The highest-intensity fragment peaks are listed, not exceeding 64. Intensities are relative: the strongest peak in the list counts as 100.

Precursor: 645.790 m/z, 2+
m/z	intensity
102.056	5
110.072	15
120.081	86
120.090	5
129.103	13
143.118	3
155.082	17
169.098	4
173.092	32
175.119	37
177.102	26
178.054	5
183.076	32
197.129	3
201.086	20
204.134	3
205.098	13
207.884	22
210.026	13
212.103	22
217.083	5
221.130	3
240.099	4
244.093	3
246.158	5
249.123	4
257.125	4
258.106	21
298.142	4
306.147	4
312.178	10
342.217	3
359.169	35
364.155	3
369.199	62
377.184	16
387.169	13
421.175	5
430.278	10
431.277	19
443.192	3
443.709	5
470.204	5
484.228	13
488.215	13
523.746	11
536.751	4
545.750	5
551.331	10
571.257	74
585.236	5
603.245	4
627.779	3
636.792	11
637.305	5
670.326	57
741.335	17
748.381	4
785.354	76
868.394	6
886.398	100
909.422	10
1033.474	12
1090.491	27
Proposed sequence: EAGFTDVSDGHR (prob. 99%)
Molecular formula: C53H79N17O21
Matched intensity: 74%
Bond coverage: 10 of 11
Interpreted peaks: 175.119 [y1], 312.178 [y2], 369.199 [y3], 484.228 [y4], 571.257 [y5], 670.326 [y6], 785.354 [y7], 886.398 [y8], 443.709 [y8++], 1033.474 [y9], 1090.491 [y10], 545.750 [y10++], 201.086 [b2], 258.106 [b3], 868.394 [y8-H2O], 536.751 [y10-H2O++], 183.076 [b2-H2O], 240.099 [b3-H2O], 387.169 [b4-H2O], 488.215 [b5-H2O], 603.245 [b6-H2O], 102.056 [a1], 173.092 [a2], 177.102 [int(GF-CO)], 205.098 [int(GF)], 217.083 [int(TD)], 221.130 [int(FT-CO)], 249.123 [int(FT)], 306.147 [int(GFT)], 377.184 [int(AGFT)], 110.072 [imm H], 120.081 [imm F]

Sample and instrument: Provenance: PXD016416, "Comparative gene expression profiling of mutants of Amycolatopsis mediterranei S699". The specimen is from Amycolatopsis mediterranei S699. Conditions of this sample: material: cells. The sample was digested using trypsin. Note that the instrument was Q Exactive.